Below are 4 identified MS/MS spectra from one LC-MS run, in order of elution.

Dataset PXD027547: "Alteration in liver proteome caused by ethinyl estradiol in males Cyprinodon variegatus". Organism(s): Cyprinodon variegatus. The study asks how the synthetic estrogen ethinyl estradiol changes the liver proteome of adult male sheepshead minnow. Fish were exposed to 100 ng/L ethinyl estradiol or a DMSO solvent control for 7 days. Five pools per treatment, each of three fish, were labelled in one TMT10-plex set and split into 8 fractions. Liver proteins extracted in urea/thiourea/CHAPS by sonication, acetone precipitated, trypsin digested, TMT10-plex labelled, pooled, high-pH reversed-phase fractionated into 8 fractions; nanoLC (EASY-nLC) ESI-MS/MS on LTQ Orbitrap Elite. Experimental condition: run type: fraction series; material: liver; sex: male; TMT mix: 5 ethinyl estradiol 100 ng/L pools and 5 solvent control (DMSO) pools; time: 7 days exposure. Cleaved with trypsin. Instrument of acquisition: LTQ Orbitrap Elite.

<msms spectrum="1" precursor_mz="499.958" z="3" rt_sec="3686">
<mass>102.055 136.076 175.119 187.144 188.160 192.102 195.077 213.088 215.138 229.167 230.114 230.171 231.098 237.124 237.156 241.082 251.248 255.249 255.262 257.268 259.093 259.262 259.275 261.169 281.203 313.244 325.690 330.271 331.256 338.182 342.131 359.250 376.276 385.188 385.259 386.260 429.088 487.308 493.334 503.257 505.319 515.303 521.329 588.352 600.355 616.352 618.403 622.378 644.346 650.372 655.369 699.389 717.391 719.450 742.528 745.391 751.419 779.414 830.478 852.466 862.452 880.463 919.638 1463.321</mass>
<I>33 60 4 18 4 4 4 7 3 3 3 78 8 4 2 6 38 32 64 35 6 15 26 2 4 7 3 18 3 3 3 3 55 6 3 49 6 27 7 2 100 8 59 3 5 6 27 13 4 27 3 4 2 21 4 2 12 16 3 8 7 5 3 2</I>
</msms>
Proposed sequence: YK(tmt)EETIEK(tmt)
Confidence in the match: 0.99
Next best: none
Neutral mass: 1496.852 Da
Identified fragments: y2 at 505.319 | whole tag at 230.171 | Y immonium at 136.076 | b2 at 521.329 | y1 at 376.276 | E immonium at 102.055 | b3 at 650.372 | y3 at 618.403 | y2-H2O at 487.308 | y4 at 719.450 | internal-TI-CO at 187.144 | b4 at 779.414 | a3 at 622.378 | a4 at 751.419 | a5 at 852.466 | internal-ET at 231.098 | b5-H2O at 862.452 | internal-ET-H2O at 213.088 | a2 at 493.334 | internal-EE at 259.093 | internal-EE-H2O at 241.082 | internal-K(tmt)EE at 616.352 | b5 at 880.463 | internal-TI at 215.138 | b3++ at 325.690 | y5-H2O at 830.478 | y1-NH3 at 359.250 | b2++ at 261.169

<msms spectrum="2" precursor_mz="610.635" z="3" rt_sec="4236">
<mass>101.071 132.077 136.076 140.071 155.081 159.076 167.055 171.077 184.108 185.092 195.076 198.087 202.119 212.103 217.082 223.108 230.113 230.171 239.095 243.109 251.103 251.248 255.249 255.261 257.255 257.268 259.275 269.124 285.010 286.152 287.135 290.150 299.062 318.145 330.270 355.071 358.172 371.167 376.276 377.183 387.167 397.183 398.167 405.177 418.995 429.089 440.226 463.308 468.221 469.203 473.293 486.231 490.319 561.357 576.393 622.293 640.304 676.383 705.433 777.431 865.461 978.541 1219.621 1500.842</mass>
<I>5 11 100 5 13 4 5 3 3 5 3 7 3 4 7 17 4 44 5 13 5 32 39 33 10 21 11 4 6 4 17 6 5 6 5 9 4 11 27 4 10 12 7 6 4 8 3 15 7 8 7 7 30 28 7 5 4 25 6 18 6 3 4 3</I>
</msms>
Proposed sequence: QTGQAPGYSYTDANK(tmt)
Confidence in the match: 0.99
Next best: none
Neutral mass: 1828.883 Da
Identified fragments: Y immonium at 136.076 | whole tag at 230.171 | y2 at 490.319 | y3 at 561.357 | y1 at 376.276 | y4 at 676.383 | y5 at 777.431 | internal-YS-CO at 223.108 | b3 at 287.135 | internal-PG at 155.081 | b4-H2O at 397.183 | b5-NH3 at 469.203 | b5 at 486.231 | b5-H2O at 468.221 | b4-NH3 at 398.167 | y2-NH3 at 473.293 | internal-TD at 217.082 | internal-PGY at 318.145 | internal-PGYS at 405.177 | b7-H2O at 622.293 | internal-YS at 251.103 | a1 at 101.071 | internal-TG at 159.076 | internal-TGQA at 358.172 | b7 at 640.304 | b2-H2O at 212.103 | b3-H2O at 269.124 | b2 at 230.113 | a2 at 202.119

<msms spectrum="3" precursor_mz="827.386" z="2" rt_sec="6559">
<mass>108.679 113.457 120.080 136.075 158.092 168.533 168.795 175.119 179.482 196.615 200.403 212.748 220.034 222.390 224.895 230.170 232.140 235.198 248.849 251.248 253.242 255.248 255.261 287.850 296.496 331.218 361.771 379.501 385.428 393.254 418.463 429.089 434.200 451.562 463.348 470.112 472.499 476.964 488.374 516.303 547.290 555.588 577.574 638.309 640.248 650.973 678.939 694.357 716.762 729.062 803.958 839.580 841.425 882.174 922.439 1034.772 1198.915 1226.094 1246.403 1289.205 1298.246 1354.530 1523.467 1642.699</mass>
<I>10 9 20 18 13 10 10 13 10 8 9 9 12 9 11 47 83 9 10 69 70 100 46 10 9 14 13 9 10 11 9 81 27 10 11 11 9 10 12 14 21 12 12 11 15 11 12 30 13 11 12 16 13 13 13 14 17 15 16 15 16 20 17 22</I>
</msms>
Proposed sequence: (tmt)-TSEFFYTDSN(deam)GR
Confidence in the match: 0.90
Next best: none
Neutral mass: 1652.757 Da
Identified fragments: y2 at 232.140 | whole tag at 230.170 | b4 at 694.357 | y4 at 434.200 | b3 at 547.290 | F immonium at 120.080 | Y immonium at 136.075 | b1 at 331.218 | b5 at 841.425 | y1 at 175.119 | y1-NH3 at 158.092

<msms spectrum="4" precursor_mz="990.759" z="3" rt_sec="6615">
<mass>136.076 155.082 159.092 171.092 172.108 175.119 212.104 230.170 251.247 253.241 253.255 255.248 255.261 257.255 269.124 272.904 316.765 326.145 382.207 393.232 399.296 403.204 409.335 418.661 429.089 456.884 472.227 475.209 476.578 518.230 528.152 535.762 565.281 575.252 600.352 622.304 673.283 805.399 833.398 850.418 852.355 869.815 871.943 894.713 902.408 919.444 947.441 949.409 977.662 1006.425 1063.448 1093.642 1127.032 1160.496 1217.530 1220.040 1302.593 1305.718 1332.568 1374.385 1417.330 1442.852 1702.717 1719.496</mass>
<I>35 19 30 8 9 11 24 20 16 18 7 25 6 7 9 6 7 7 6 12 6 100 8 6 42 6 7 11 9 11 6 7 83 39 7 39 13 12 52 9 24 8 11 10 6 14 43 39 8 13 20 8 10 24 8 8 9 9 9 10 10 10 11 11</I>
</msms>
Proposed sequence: (tmt)-YGDGPNNWNDGGYGGGPGGPGGYGN(deam)GGNR
Confidence in the match: 0.98
Next best: none
Neutral mass: 2969.255 Da
Identified fragments: y4 at 403.204 | b3 at 565.281 | b6 at 833.398 | b7 at 947.441 | y6 at 575.252 | b4 at 622.304 | y10 at 949.409 | Y immonium at 136.076 | W immonium at 159.092 | internal-PN at 212.104 | y9 at 852.355 | y13 at 1160.496 | whole tag at 230.170 | y12 at 1063.448 | internal-GP at 155.082 | a7 at 919.444 | y11 at 1006.425 | a6 at 805.399 | b1 at 393.232 | y10++ at 475.209 | y5 at 518.230 | y1 at 175.119 | internal-GPN at 269.124 | y14 at 1217.530 | internal-PNN at 326.145